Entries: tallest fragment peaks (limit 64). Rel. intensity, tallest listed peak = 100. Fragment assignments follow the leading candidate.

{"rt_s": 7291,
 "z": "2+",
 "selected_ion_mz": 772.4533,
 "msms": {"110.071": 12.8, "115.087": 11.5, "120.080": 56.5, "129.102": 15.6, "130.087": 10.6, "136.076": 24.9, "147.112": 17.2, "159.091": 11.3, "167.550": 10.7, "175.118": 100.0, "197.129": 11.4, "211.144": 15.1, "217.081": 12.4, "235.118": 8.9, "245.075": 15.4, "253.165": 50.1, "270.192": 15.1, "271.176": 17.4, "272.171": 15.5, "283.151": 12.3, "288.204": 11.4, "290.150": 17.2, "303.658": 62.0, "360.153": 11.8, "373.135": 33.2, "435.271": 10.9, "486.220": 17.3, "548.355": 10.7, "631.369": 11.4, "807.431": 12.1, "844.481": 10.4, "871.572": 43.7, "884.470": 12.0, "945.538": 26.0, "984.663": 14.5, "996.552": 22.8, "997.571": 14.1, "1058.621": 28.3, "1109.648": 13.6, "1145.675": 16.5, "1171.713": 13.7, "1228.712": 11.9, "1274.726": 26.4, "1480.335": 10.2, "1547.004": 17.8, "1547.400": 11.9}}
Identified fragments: no ion series assigned
Shortlist: unknown
Measured neutral mass: 1542.892 Da

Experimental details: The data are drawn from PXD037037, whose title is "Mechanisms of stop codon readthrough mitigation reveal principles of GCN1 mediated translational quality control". Species in the dataset: Caenorhabditis elegans and Homo sapiens. Digestion of the proteins employed trypsin. MS instrument: Q Exactive HF | fragmentation: HCD.